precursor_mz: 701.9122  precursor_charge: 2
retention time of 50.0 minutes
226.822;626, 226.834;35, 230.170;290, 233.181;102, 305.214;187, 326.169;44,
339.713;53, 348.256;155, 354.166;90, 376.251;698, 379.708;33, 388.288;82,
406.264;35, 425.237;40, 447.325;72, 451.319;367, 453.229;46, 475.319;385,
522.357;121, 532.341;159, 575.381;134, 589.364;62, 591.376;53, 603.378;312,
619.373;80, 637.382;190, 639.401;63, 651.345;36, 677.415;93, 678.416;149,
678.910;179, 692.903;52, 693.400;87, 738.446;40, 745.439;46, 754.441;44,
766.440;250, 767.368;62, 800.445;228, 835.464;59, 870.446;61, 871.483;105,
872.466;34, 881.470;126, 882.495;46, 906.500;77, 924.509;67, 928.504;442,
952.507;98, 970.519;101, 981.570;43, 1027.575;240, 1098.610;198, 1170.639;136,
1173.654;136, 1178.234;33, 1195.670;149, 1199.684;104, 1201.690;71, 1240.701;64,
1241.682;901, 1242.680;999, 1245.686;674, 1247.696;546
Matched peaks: 305.214 (tag ion), 348.256 (a1), 376.251 (b1), 447.325 (a2), 451.319 (y1), 475.319 (b2), 522.357 (y2), 532.341 (b3), 575.381 (a4), 603.378 (b4), 619.373 (y3-H2O), 637.382 (y3), 692.903 (p-H2O++), 693.400 (p-NH3++), 738.446 (a5), 766.440 (b5), 800.445 (y4), 871.483 (y5), 881.470 (b6), 924.509 (a7), 928.504 (y6), 952.507 (b7), 1027.575 (y7)
Peptide call: (tmtpro)-AVGAYS(fo)AK(tmtpro)
Conf.: high
PTMs: a TMTpro tag on the N-terminus, formylation on S6 and a TMTpro tag on K8 | Chemical formula: C51[13C]14H105N11[15N]4O18 | Mass error: -1.0 ppm | Explained intensity: 41% | Backbone bonds with an ion: 7 of 7 | Residues the ladder does not order: none

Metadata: Protease used: trypsin. Spectra from Orbitrap Fusion Lumos.